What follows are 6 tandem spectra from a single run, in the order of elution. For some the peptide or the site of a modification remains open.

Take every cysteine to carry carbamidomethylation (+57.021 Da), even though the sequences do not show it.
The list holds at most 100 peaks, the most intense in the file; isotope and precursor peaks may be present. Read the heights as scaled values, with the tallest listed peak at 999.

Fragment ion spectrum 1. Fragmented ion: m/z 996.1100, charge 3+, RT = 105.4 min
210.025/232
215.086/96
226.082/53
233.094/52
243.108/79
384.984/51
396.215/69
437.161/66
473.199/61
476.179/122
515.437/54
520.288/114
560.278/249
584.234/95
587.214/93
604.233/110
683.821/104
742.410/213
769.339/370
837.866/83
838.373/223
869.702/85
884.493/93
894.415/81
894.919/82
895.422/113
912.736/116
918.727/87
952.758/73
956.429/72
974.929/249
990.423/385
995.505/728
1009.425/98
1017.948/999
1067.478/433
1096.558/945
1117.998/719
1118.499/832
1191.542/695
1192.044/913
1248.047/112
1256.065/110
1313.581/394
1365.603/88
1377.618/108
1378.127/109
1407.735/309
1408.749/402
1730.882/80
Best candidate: MTENQFTVSCLHGDMDQAERDTIMR via the M+1 peak
Confidence in the match: firm, 98%
Matched intensity: 56% | Organism: Caenorhabditis elegans | Precursor neutral mass: 2985.308 Da (M+1 peak) | Residues the ladder does not order: M1-T2, E3-N4, S9-C10, G13-D14, M15-D16, Q17-E19, R20-D21, T22-R25
Identified fragments: b(2)-H2O at 215.086, b(2) at 233.094, NQ internal at 243.108, y(6)^2 at 396.215, TENQ internal at 473.199, b(4) at 476.179, y(4) at 520.288, y(9)^2 at 560.278, b(5)-NH3 at 587.214, b(5) at 604.233, y(13)^2 at 769.339, y(14)^2 at 837.866, y(14)^2 iso1 at 838.373, y(15)^2 at 894.415, y(15)^2 iso1 at 894.919, y(15)^2 iso2 at 895.422, y(17)-NH3^2 at 1009.425, y(17)^2 at 1017.948, y(18)^2 at 1067.478, y(19)^2 at 1117.998, y(19)^2 iso1 at 1118.499, y(20)^2 at 1191.542, y(20)^2 iso1 at 1192.044, y(11) at 1365.603

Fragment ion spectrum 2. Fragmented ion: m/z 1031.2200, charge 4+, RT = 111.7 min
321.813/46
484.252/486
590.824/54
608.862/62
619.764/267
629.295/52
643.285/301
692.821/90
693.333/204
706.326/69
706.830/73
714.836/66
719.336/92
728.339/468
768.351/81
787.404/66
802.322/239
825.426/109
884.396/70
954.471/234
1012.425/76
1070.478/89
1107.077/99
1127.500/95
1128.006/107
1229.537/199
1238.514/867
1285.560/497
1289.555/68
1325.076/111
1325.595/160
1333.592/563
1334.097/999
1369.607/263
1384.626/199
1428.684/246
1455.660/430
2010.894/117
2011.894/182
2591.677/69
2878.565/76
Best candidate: REPTPPFETDDVAPLSDDKPQFGNQTPEEDETTFDR via the M+1 peak
Confidence in the match: fair, 80%
Other contenders: REPTPPFETDDVAPLSDDKPQFGN(+0.98)QTPEEDETTFDR (speculative, 5%)
The extra dalton could be deamidation or an isotope peak.
Organism: Caenorhabditis elegans | Precursor neutral mass: 4120.851 Da (M+1 peak)
Identified fragments (first sequence): b(4) at 484.252, y(10)^2 at 619.764, b(11)^2 at 643.285, b(12)^2 at 692.821, b(13)-H2O^2 at 719.336, b(13)^2 at 728.339, y(6) at 768.351, b(7) at 825.426, b(8) at 954.471, y(8) at 1012.425, y(19)^2 at 1127.500, y(19)^2 iso1 at 1128.006, y(10) at 1238.514, b(11) at 1285.560, y(23)-NH3^2 at 1325.076, y(23)^2 at 1333.592, y(23)^2 iso1 at 1334.097, b(12) at 1384.626, b(13) at 1455.660, y(17) at 2010.894, y(17) iso1 at 2011.894

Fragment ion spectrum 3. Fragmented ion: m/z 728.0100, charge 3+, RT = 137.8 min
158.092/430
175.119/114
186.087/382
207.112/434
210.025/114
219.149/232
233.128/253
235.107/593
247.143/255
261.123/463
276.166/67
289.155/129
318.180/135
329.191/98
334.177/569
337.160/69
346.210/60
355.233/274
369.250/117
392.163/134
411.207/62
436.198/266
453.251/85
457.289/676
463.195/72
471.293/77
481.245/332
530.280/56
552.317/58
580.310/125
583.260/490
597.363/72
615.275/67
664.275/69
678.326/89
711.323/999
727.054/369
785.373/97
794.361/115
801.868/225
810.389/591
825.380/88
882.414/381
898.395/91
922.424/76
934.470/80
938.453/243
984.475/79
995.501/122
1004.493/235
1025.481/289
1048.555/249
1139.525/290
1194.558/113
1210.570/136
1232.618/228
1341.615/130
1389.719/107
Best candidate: YAVFVPYMANSQVQFCTR via the M+1 peak
Confidence in the match: firm, 99%
Matched intensity: 64% | Organism: Caenorhabditis elegans | Precursor neutral mass: 2181.008 Da (M+1 peak) | Residues the ladder does not order: Y1-A2, P6-Y7
Identified fragments: y(1)-NH3 at 158.092, y(1) at 175.119, AN internal at 186.087, a(2) at 207.112, VF-CO internal at 219.149, PY-CO internal at 233.128, b(2) at 235.107, VF internal at 247.143, PY internal at 261.123, y(2) at 276.166, AVF internal at 318.180, b(3) at 334.177, VFV internal at 346.210, PYM internal at 392.163, y(3) at 436.198, a(4) at 453.251, b(4) at 481.245, a(5) at 552.317, b(5) at 580.310, y(4) at 583.260, PYMANS internal at 664.275, y(5) at 711.323, y(6) at 810.389, y(7) at 938.453, y(8) at 1025.481, y(9) at 1139.525, y(10) at 1210.570, y(11) at 1341.615

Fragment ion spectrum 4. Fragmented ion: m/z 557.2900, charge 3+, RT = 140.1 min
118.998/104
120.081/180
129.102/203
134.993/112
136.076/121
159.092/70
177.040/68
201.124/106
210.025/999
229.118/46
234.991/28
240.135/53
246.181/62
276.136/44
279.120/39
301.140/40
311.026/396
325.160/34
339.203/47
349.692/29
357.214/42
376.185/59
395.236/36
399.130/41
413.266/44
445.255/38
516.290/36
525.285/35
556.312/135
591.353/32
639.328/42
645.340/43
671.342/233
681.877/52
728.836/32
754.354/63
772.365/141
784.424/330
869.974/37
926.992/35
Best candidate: EKVWNDILDFYVK via the M+1 peak
Confidence in the match: good, 90%
Matched intensity: 39% | Organism: Caenorhabditis elegans | Precursor neutral mass: 1668.848 Da (M+1 peak) | Residues the ladder does not order: E1-V3, W4-D6, D9-Y11, V12-K13
Identified fragments: Imm-F at 120.081, y(1)-H2O at 129.102, Imm-Y at 136.076, Imm-W at 159.092, b(2)-H2O at 240.135, y(2) at 246.181, b(3)-H2O at 339.203, b(3) at 357.214, LDF internal at 376.185, b(4)-H2O at 525.285, b(5)-H2O at 639.328, y(5) at 671.342, b(6)-H2O at 754.354, b(6) at 772.365, y(6) at 784.424

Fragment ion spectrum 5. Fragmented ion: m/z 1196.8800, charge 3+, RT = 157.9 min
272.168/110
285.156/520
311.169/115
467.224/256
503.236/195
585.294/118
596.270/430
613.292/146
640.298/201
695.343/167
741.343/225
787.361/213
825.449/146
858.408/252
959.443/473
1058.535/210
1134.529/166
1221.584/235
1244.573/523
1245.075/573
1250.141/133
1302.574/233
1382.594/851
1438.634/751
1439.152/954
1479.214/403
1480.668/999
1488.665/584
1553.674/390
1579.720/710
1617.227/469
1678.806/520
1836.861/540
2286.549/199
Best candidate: GNIAGAEVLCDGYCATVSAVVGSDYVTAFHCAPR via the M+1 peak
Confidence in the match: firm, 99%
Matched intensity: 67% | Precursor neutral mass: 3587.618 Da (M+1 peak) | Residues the ladder does not order: G1-I3, A4-E7, C10-D11, G12-Y13, C14-V17, S18-A19, G22-D24, C31-A32, P33-R34
Identified fragments: y(2) at 272.168, b(3) at 285.156, b(6)-NH3 at 467.224, y(4) at 503.236, a(7) at 585.294, b(7)-NH3 at 596.270, b(7) at 613.292, y(5) at 640.298, b(8)-NH3 at 695.343, y(6) at 787.361, b(9) at 825.449, y(7) at 858.408, y(8) at 959.443, y(9) at 1058.535, y(21)^2 at 1134.529, y(10) at 1221.584, y(23)^2 at 1244.573, y(23)^2 iso1 at 1245.075, b(13)-H2O at 1302.574, y(26)^2 at 1438.634, y(13) at 1480.668, y(14) at 1579.720, y(15) at 1678.806, y(17) at 1836.861

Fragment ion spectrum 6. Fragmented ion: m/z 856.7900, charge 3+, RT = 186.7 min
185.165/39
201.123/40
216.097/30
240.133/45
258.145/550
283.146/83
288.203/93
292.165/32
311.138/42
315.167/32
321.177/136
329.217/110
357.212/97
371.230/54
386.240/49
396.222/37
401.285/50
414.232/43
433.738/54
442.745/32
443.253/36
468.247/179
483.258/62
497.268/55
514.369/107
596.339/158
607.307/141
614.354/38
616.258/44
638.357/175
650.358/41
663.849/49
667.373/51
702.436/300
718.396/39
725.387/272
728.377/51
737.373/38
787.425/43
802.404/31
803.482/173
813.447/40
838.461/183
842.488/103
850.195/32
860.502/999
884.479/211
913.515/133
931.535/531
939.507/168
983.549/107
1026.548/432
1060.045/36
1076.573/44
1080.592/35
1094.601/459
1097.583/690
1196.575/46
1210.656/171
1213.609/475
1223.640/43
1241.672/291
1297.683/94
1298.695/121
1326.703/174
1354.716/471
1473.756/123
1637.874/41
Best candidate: KLENINTAVDDIFYAGTGMLLLR via the M+1 peak
Confidence in the match: firm, 99%
Matched intensity: 53% | Organism: Caenorhabditis elegans | Precursor neutral mass: 2567.348 Da (M+1 peak) | Residues the ladder does not order: K1-E3, N4-T7, G18-M19, L22-R23
Identified fragments: NT internal at 216.097, FY-CO internal at 283.146, y(2) at 288.203, FY internal at 311.138, b(3) at 371.230, y(3) at 401.285, b(8)-H2O^2 at 433.738, b(8)^2 at 442.745, b(4)-NH3 at 468.247, y(4) at 514.369, b(11)^2 at 607.307, b(12)^2 at 663.849, y(6) at 702.436, b(13)-H2O^2 at 728.377, b(13)^2 at 737.373, y(7) at 803.482, b(7) at 813.447, y(8)-H2O at 842.488, y(8) at 860.502, b(8) at 884.479, y(9)-H2O at 913.515, y(9) at 931.535, b(9) at 983.549, y(10) at 1094.601, b(11)-NH3 at 1196.575, b(11) at 1213.609, y(11) at 1241.672, a(12) at 1298.695, b(12) at 1326.703, b(13) at 1473.756

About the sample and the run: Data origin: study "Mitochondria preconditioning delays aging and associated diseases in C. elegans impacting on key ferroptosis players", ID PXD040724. Sample: Caenorhabditis elegans. Experimental condition: material: whole worms; extract: tryptic digest of worm lysate. Cleaved with trypsin. The measurements were made on Q Exactive.